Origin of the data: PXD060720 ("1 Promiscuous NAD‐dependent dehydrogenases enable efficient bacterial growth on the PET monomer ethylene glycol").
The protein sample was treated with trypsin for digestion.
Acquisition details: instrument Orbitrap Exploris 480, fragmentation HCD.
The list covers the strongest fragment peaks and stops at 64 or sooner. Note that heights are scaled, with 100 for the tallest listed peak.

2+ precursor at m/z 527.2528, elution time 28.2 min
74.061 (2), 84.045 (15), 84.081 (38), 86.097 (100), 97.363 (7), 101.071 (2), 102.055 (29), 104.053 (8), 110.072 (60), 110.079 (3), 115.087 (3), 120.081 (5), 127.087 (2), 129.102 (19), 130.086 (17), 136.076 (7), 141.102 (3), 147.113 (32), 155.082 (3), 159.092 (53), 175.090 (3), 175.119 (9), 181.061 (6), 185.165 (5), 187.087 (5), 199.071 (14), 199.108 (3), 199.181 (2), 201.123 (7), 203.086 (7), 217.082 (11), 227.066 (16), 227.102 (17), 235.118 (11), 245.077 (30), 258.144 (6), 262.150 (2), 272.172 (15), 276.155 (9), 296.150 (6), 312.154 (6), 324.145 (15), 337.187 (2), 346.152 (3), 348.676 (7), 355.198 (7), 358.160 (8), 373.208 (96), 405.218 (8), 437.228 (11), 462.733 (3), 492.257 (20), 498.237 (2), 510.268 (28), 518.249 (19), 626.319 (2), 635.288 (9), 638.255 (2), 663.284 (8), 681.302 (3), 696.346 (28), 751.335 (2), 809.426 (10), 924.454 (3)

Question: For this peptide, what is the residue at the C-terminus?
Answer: That is lysine (K).

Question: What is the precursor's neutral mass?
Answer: Neutral mass = 2 × (m/z − 1.00728) = 1052.491 Da.

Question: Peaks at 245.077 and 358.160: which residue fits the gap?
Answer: Here the gap is 113.083, a match for leucine or isoleucine (L/I) with its residue mass of 113.084.

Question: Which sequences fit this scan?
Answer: EDIWHPEK
Estimated confidence: secure

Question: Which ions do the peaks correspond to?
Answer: 86.10 immonium L/I; 373.21 y(3); 110.07 immonium H; 159.09 immonium W; 84.08 immonium K-NH3; 147.11 y(1); 245.08 b(2); 102.06 a(1); 510.27 y(4); 696.35 y(5); 492.26 y(4)-H2O; 518.25 parent-H2O^2+; 129.10 y(1)-H2O; 227.10 PE internal; 130.09 y(1)-NH3; 227.07 b(2)-H2O; 84.05 immonium E-H2O; 324.15 WH internal; 235.12 HP internal; 217.08 a(2); 437.23 IWH internal; 809.43 y(6); 276.16 y(2); 405.22 y(6)^2+; 358.16 b(3); 663.28 b(5)-H2O; 355.20 y(3)-H2O; 348.68 y(5)^2+; 258.14 y(2)-H2O; 296.15 WH-CO internal; 199.11 PE-CO internal; 462.73 y(7)^2+; 924.45 y(7); 681.30 b(5)

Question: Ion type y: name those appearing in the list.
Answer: y1, y2, y3, y4, y5, y6 and y7.

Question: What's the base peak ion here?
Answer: The ion immonium L/I gives the peak at m/z 86.097; it corresponds to the immonium ion of leucine or isoleucine.

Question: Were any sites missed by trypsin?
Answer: Missed cleavages: none.